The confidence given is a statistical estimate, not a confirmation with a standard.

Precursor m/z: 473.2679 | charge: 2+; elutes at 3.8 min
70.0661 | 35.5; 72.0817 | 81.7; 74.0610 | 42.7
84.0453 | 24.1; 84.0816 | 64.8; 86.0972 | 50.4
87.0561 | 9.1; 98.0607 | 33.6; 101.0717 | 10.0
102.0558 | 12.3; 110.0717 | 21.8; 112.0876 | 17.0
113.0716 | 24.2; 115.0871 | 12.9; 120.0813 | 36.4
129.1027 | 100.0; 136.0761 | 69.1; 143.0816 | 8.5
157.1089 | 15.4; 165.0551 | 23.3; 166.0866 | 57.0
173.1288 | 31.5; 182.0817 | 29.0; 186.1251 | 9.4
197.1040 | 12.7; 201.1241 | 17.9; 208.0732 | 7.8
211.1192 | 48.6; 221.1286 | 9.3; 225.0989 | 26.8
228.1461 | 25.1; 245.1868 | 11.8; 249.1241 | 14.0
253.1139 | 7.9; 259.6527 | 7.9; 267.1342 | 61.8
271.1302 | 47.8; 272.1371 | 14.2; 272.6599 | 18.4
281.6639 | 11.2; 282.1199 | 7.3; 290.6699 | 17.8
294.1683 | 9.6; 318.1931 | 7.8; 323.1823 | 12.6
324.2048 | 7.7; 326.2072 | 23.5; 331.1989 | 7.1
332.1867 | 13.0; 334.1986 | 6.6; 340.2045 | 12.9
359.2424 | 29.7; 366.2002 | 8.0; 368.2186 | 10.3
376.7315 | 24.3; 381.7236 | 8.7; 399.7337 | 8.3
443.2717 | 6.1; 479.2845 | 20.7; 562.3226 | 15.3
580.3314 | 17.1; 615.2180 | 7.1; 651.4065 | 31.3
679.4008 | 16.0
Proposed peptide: RHGKTVTF
Probability correct: 99%
Not ruled out: none in contention
Modified residues: none | Monoisotopic mass: 944.5192 Da | Mass error: +2.2 ppm | Share of listed intensity explained: 39% | Bonds covered: 5 of 7 | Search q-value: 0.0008 | Peptide ends: one end was not made by the enzyme
Assigned peaks: Imm-V at 72.0817, Imm-K-NH3 at 84.0816, y2 at 267.1342, y1 at 166.0866, Imm-T at 74.0610, Imm-F at 120.0813, a6 at 651.4065, Imm-H at 110.0717, b4 at 479.2845, b5(2+) at 290.6699, b5 at 580.3314, Imm-R-NH3 at 112.0876, b6 at 679.4008, b5-H2O at 562.3226, y2-H2O at 249.1241, b6(2+) at 340.2045, int. HGK at 323.1823, b5-H2O(2+) at 281.6639, b2 at 294.1683, b7-H2O(2+) at 381.7236, y3 at 366.2002, b6-H2O(2+) at 331.1989

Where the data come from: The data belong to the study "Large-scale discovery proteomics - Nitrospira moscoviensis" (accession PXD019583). Species of origin: Nitrospira moscoviensis. Conditions of this sample: strain: M-1; genome: NZ_CP011801.1; material: cells; medium: NOB mineral salts medium with nitrite; setting: membrane bioreactor, steady state; extract: membrane protein fraction (DDM solubilised). The peptides come from proteins digested with chymotrypsin. Instrument of acquisition: Q Exactive.